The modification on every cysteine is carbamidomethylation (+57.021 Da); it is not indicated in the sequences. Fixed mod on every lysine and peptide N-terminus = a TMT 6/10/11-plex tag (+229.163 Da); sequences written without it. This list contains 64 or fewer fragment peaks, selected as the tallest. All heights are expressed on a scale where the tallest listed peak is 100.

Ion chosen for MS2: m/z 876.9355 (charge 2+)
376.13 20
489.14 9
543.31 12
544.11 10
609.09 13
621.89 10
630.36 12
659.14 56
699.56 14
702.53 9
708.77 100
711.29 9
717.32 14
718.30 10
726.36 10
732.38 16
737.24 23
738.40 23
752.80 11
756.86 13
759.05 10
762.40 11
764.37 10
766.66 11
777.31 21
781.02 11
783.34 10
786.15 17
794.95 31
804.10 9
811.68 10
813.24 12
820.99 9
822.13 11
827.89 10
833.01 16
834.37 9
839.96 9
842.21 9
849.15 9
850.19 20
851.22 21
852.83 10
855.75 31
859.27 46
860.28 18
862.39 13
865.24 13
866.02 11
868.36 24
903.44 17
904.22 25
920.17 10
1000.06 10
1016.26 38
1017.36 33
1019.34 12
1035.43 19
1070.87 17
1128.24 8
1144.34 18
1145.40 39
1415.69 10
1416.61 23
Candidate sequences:
1) EALSSWLQDGVDGF: high, 99%
Theoretical neutral mass: 1751.8569 Da; Mass error: -0.3 ppm; Bond coverage: 7 of 13; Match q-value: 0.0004; Protein match: Amino acid transporter heavy chain SLC3A2 (Slc3a2, P10852); Protein positions: 226-239; Peptide ends: one end was not made by the enzyme; Order not shown by the fragments: E1-L3, D9-V11, D12-F14
Fragment ions: b(3) 543.31, y(6) 609.09, b(4) 630.36, b(5) 717.32, y(7) 737.24, y(8) 850.19, b(6) 903.44, b(7) 1016.26, b(8) 1144.34, b(11) 1415.69

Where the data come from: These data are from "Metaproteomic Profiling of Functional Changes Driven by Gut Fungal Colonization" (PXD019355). Organism of origin: Mus musculus. The enzyme used for digestion was trypsin. The spectra come from Orbitrap Fusion Lumos, and fragmentation was by CID. Low-resolution MS/MS; allow 0.5 m/z on fragment masses.